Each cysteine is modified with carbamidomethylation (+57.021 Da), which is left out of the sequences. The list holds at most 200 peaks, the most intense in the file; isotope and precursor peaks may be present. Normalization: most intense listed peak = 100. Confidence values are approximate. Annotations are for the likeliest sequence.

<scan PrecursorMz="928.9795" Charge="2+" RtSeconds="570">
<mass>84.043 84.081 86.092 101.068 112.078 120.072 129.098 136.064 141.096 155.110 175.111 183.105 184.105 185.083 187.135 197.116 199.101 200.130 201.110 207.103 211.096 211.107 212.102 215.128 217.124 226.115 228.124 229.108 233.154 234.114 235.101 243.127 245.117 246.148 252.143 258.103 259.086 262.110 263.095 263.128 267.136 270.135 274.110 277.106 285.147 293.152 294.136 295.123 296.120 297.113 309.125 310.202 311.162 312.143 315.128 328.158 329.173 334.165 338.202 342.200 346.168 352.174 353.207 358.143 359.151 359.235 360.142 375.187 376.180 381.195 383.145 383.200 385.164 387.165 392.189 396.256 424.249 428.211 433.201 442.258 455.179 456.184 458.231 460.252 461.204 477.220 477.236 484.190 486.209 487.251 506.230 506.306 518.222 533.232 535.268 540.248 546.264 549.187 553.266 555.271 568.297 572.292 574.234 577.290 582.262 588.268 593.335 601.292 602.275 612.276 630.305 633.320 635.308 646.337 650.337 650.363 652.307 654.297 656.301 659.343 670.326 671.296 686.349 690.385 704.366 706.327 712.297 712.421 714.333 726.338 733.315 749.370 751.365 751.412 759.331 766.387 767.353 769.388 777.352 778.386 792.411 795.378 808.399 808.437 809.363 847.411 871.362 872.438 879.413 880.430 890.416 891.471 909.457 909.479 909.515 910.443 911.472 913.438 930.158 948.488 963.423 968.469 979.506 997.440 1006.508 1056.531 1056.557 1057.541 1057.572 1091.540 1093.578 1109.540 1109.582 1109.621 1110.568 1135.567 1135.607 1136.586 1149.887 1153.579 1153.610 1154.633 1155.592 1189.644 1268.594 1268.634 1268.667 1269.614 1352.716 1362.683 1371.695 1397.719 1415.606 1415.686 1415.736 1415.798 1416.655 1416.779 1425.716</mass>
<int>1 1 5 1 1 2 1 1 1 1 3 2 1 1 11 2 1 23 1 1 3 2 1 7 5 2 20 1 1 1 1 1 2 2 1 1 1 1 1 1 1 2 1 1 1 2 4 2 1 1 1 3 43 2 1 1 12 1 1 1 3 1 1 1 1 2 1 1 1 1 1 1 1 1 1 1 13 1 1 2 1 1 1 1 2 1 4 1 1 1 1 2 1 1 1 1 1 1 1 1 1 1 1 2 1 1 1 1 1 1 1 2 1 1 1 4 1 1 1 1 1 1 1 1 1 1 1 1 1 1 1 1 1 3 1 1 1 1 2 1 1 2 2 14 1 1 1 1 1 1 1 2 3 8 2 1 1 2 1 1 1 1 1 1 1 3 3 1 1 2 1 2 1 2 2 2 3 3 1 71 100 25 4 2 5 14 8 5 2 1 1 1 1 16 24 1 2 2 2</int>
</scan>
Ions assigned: 359.235: y3 +IAR; 506.306: y4 +F; 593.335: y5 +S; 650.363: y6 +G; 751.412: y7 +T; 808.437: y8 +G; 909.479: y9 +T; 1056.557: y10 +F; 1153.610: y11 +P; 1268.634: y12 +D; 1415.686: y13 +F; 442.258: b4; 704.366: b6 +FD; 948.488: b8 +PF; 891.471: y9-H2O; 1135.607: y11-H2O; 1136.586: y11-NH3; 568.297: y11-H2O^2; 211.107: b2-NH3; 424.249: b4-H2O; 686.349: b6-H2O; 461.204: int DPFT; 477.236: int TIFD
Top candidate: NITIFDPFTGTGSFIAR (99%)
Modifications: none
Error: -1.3 ppm
Intensity explained: 30%
Bonds covered: 11 of 16
Precursor neutral mass: 1855.944 Da

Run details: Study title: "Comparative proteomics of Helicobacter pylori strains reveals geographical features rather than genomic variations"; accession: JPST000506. Conditions of this sample: organism: Helicobacter pylori. Digestion: trypsin.